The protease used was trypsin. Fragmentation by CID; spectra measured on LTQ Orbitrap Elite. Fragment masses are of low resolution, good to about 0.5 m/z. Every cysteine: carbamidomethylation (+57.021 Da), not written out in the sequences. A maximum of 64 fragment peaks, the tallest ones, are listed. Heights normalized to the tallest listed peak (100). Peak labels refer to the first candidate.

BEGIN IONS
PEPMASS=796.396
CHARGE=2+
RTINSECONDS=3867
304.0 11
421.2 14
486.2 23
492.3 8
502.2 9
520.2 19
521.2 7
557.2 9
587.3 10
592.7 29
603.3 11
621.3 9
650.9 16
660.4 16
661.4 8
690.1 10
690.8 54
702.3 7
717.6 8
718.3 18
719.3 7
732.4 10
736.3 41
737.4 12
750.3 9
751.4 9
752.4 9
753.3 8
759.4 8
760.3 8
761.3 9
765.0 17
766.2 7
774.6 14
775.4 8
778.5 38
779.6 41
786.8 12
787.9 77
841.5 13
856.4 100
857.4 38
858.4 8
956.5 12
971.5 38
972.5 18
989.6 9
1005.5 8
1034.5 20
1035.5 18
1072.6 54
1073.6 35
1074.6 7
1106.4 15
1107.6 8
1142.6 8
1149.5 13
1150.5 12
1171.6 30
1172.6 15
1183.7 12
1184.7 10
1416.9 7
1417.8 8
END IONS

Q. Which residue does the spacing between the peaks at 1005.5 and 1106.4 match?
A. With a residue mass of 101.0, threonine (T) matches the gap of 100.9.

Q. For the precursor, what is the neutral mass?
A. In daltons, 1590.777, from (m/z − 1.00728) × 2.

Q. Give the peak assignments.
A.
m/z 587.3: y(5)
m/z 702.3: y(6) +D
m/z 759.4: y(7) +G
m/z 856.4: y(8) +P
m/z 971.5: y(9) +D
m/z 1072.6: y(10) +T
m/z 1171.6: y(11) +V
m/z 717.6: y(13) 2+ +YV
m/z 761.3: y(14) 2+ +S
m/z 421.2: b(4)
m/z 520.2: b(5) +V
m/z 621.3: b(6) +T
m/z 736.3: b(7) +D
m/z 1005.5: b(10) +PGD
m/z 1106.4: b(11) +T
m/z 304.0: b(3)-H2O
m/z 502.2: b(5)-H2O
m/z 603.3: b(6)-H2O
m/z 718.3: b(7)-H2O
m/z 492.3: a(5)
m/z 486.2: y(4) or y(9) 2+
m/z 521.2: b(5) iso1
m/z 737.4: b(7) iso1
m/z 857.4: y(8) iso1
m/z 972.5: y(9) iso1
m/z 1073.6: y(10) iso1
m/z 1107.6: b(11) iso1
m/z 1172.6: y(11) iso1

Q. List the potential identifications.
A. ASYVVTDPGDTPLEK
Probability correct: 0.99

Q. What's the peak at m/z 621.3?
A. The ion observed at m/z 621.3 is b(6). It represents the first 6 residues (ASYVVT), charge 1+.

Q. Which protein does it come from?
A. DNA-directed RNA polymerase subunit beta' (rpoC, A0A7V9Z9X7), residues 132 to 146.